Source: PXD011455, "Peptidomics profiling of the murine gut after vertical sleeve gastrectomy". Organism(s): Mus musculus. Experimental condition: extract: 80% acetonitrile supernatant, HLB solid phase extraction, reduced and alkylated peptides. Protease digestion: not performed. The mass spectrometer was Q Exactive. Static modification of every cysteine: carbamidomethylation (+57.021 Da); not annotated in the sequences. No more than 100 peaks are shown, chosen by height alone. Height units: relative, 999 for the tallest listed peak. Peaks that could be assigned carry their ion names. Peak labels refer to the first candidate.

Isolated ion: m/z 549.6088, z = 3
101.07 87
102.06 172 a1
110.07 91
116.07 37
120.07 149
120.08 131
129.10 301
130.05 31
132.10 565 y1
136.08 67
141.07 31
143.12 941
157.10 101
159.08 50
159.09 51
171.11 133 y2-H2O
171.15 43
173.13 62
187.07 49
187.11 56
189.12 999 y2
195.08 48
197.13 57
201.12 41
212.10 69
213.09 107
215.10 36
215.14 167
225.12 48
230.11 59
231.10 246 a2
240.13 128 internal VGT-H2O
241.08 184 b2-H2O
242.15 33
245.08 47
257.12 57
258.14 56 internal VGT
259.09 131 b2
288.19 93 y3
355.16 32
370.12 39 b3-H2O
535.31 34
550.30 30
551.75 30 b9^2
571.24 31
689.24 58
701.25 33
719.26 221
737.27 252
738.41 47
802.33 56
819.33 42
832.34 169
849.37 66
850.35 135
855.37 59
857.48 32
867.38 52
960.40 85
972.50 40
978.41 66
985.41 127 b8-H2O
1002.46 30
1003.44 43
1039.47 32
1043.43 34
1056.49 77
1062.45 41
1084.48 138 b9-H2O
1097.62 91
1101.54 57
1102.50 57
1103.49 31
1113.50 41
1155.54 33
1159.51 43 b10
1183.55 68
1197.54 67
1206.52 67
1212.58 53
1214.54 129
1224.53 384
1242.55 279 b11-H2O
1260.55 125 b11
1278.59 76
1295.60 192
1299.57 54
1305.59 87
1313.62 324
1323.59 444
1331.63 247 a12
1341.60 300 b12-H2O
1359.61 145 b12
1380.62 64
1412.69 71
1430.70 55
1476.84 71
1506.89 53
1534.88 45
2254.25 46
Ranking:
1. EEEDKKEDVGTVVGI [0.99]
Calculated monoisotopic mass: 1645.8047 Da
Intensity explained: 36%
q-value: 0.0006
Observed mass: 1645.805 Da